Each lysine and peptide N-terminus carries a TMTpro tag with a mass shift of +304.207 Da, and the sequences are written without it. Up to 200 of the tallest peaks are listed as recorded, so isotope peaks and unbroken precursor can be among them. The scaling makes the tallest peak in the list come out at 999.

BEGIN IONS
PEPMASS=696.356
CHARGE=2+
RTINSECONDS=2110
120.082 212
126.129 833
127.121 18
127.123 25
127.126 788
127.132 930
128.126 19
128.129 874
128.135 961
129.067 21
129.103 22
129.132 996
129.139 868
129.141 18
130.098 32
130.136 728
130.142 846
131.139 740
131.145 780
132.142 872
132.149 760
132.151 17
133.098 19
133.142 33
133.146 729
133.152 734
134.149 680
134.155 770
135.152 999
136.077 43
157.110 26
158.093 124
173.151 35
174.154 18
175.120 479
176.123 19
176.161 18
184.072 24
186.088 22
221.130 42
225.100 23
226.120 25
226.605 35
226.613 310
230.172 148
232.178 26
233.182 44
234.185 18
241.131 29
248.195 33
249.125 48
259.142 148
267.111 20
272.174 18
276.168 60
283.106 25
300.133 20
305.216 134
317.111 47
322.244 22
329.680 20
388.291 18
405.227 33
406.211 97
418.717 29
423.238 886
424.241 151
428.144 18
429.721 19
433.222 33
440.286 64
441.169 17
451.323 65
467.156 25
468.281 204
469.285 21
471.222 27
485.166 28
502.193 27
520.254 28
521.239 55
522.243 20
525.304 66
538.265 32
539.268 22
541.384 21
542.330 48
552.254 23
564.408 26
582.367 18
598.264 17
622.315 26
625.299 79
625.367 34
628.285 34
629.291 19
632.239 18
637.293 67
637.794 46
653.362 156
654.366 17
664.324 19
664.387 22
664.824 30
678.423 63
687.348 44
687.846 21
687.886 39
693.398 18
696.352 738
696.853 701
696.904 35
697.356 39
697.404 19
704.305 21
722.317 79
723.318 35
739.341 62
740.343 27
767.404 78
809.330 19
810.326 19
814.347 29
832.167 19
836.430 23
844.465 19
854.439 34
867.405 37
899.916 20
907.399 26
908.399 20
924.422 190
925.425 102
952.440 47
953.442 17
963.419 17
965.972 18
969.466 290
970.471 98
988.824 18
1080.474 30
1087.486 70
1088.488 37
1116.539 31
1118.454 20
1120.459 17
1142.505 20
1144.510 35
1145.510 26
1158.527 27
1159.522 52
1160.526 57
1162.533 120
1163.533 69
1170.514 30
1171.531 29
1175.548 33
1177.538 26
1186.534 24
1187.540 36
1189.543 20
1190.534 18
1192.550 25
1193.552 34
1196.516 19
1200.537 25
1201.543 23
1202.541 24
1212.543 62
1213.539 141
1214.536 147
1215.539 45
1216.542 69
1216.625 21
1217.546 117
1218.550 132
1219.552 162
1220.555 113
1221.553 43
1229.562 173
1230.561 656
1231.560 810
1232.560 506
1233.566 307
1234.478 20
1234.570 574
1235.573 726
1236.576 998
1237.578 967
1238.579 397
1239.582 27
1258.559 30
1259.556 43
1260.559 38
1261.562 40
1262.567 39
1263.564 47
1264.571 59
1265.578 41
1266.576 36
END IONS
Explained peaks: 120.082 imm F, 126.129 tag reporter, 127.121 tag reporter, 127.123 tag reporter, 127.126 tag reporter, 127.132 tag reporter, 128.126 tag reporter, 128.129 tag reporter, 128.135 tag reporter, 129.132 tag reporter, 129.139 tag reporter, 129.141 tag reporter, 130.136 tag reporter, 130.142 tag reporter, 131.139 tag reporter, 131.145 tag reporter, 132.142 tag reporter, 132.149 tag reporter, 132.151 tag reporter, 133.142 tag reporter, 133.146 tag reporter, 133.152 tag reporter, 134.149 tag reporter, 134.155 tag reporter, 135.152 tag reporter, 136.077 imm Y, 157.110 y1-H2O, 158.093 y1-NH3, 175.120 y1, 176.123 y1 iso1, 259.142 y2-NH3, 276.168 y2, 300.133 internal-GQN, 305.216 tag ion, 317.111 internal-NSD, 405.227 y3-H2O, 406.211 y3-NH3, 423.238 y3, 424.241 y3 iso1, 440.286 a1, 468.281 b1, 469.285 b1 iso1, 520.254 y4-H2O, 521.239 y4-NH3, 522.243 y4-NH3 iso1, 525.304 b2, 538.265 y4, 539.268 y4 iso1, 625.299 y5, 625.367 a3, 653.362 b3, 654.366 b3 iso1, 687.348 parent-H2O 2+, 687.846 parent-H2O 2+ iso1, 696.352 parent 2+, 696.853 parent 2+ iso1, 697.356 parent 2+ iso2, 722.317 y6-NH3, 723.318 y6-NH3 iso1, 739.341 y6, 740.343 y6 iso1, 767.404 b4, 836.430 b5-H2O, 854.439 b5, 867.405 y7, 907.399 y8-NH3, 908.399 y8-NH3 iso1, 924.422 y8, 925.425 y8 iso1, 952.440 b6-NH3, 953.442 b6-NH3 iso1, 969.466 b6, 970.471 b6 iso1, 1116.539 b7
Peptide call: YGQNSDFTR (firm)
Mods: only the fixed ones
Chemical formula: C54[13C]7H91N15[15N]2O20
Explained intensity: 66%
From protein: Signal recognition particle subunit SRP72 (Srp72, F8VQC1)
Species: Mus musculus
Measured neutral mass: 1390.697 Da

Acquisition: Derived from Mus musculus. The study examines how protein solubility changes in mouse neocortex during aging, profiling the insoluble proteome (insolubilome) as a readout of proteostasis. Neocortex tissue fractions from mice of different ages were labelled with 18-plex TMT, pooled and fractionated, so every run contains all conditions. Sample details: run type: fraction series; material: neocortex; fraction: basic pH fraction 54. Enzyme used for proteolysis: trypsin. The instrument was Orbitrap Exploris 480, and the fragmentation method was HCD.